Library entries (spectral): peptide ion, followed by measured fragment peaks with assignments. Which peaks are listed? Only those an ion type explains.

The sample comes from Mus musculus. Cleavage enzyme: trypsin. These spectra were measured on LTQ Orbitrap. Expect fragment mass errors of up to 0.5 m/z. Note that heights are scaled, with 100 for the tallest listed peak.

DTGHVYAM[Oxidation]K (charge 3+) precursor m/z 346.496
189.10 11 a2+
217.24 11 b2+
314.33 10 y5++
328.28 5 b6-H2O++
337.57 9 b6++
340.57 17 parent-H2O+++
365.25 6 y3+
411.38 100 y7++ or b4+
461.94 7 y8++
492.31 3 b5-H2O+
528.34 2 y4+
Confidence in the match: 0.95

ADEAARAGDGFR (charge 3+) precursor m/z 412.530
187.01 14 b2+
316.14 5 b3+
369.16 8 b4-H2O+
370.12 1 b4-H2O+ 13C
379.20 4 y3+
387.19 4 b4+
389.75 12 y7++
425.39 58 y8++
460.92 47 y9++
494.27 4 y4+
516.46 8 y10-H2O++
525.47 100 y10++
583.00 15 y11++
622.36 1 y6+
Confidence in the match: 0.99

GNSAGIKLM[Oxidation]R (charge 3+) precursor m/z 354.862
172.04 20 b2+
241.08 12 b3-H2O+
259.08 4 b3+
312.15 5 b4-H2O+
313.11 20 b4-NH3+
338.92 10 y5++
367.26 100 y6++
402.80 56 y7++
437.39 67 y8-H2O++
446.30 97 y8++
Confidence in the match: 0.99

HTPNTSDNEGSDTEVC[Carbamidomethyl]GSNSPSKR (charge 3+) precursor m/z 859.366
487.35 23 y4+
496.81 17 y9++
574.42 16 y5+
661.77 91 y12++
725.39 16 a7+
734.50 18 b14-H2O++
735.39 24 b7-H2O+
753.42 16 b7+
780.18 25 y22+++
784.03 17 b15-H2O++
791.14 25 y15++
813.98 66 y23+++
832.52 34 y8+
912.78 100 y17++
992.52 63 y9+
993.51 24 y9+ 13C
1091.69 18 y10+
1169.33 63 y22++
1321.61 16 y12+
Confidence in the match: 0.99

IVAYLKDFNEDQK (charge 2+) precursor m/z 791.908
258.07 14 y2-NH3+
275.10 12 y2+
284.14 10 b3+
419.26 11 a4+
447.27 22 b4+
560.33 13 b5+
633.29 11 y5+
650.56 29 y10++
686.06 100 y11++
735.41 34 y12++
780.43 39 y6+
781.45 12 y6+ 13C
803.44 11 b7+
895.40 64 y7+
896.38 24 y7+ 13C
950.50 11 b8+
1023.50 66 y8+
1024.50 33 y8+ 13C
1136.63 47 y9+
1137.64 19 y9+ 13C
1193.72 10 b10+
1299.67 11 y10+
1300.85 9 y10+ 13C
1308.65 76 b11+
1309.72 56 b11+ 13C
1370.67 24 y11+
Confidence in the match: 0.99